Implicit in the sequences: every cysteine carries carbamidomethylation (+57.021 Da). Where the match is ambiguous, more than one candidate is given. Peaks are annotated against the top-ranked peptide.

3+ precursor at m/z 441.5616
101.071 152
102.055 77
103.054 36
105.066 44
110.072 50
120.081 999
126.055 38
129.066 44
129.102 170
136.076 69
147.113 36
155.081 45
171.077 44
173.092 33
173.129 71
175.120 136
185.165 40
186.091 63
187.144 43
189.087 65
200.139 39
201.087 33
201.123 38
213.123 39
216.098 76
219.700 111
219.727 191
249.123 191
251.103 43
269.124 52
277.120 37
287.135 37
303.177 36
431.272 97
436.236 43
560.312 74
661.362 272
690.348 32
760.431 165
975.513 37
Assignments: 120.081 F immonium | 661.362 y5 | 249.123 a2 | 760.431 y6 | 101.071 Q immonium | 175.120 y1 | 431.272 y3 | 102.055 E immonium | 216.098 int(SQ) | 560.312 y4 | 173.129 int(VT-CO) | 269.124 int(ASQ-H2O) | 436.236 y7-NH3²⁺ | 201.123 int(VT) | 287.135 int(ASQ) | 277.120 b2 | 975.513 y8 | 303.177 y2 | 201.087 int(EA) | 173.092 int(EA-CO)
Candidate: FEASQVTEKQR 99%
Chemical formula: C56H91N17O20
Monoisotopic mass: 1321.6626 Da
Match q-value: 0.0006
Residues the ladder does not order: F1-E2, S4-Q5

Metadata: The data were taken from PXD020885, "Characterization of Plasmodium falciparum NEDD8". The specimen is from Saccharomyces cerevisiae. Recorded for this sample: strain: BY4741; material: anti-HA immunoprecipitate of cell lysate; genotype: rub1 deletion expressing HA-tagged yeast Rub1; treatment: anti-HA immunoprecipitation; medium: YPD; extract: in-gel tryptic digest. Proteins were proteolysed with trypsin. For these measurements the instrument was Q Exactive HF and fragmentation was done by HCD.